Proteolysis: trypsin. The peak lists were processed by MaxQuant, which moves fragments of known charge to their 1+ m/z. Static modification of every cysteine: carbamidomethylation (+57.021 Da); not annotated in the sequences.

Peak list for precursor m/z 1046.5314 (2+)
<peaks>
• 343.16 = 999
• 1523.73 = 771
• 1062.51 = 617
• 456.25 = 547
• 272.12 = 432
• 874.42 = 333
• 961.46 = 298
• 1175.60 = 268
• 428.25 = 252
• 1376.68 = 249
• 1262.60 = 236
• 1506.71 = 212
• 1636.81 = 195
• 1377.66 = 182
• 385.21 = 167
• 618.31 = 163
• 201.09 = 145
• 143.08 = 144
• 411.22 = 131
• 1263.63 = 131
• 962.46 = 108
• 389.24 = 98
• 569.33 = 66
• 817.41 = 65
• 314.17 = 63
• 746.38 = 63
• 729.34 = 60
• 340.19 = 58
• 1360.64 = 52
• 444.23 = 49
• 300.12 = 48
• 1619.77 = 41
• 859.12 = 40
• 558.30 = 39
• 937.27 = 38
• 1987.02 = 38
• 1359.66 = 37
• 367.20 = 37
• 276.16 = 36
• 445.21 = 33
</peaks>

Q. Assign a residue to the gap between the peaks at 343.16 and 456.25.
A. The observed gap, 113.09, agrees with the residue mass of leucine or isoleucine (L/I), 113.08.

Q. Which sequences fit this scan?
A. AAEAIIFNSITSGAQNDLEK
Certainty: 99%

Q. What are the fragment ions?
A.
  276.16 y2 +EK
  389.24 y3 +L
  618.31 y5 +ND
  746.38 y6 +Q
  817.41 y7 +A
  874.42 y8 +G
  961.46 y9 +S
  1062.51 y10 +T
  1175.60 y11 +I
  1376.68 y13 +NS
  1523.73 y14 +F
  1636.81 y15 +I
  143.08 b2 +AA
  272.12 b3 +E
  343.16 b4 +A
  456.25 b5 +I
  569.33 b6 +I
  729.34 y6-NH3
  1359.66 y13-NH3
  1506.71 y14-NH3
  1619.77 y15-NH3
  428.25 a5
  201.09 int AE
  314.17 int EAI
  385.21 int AEAI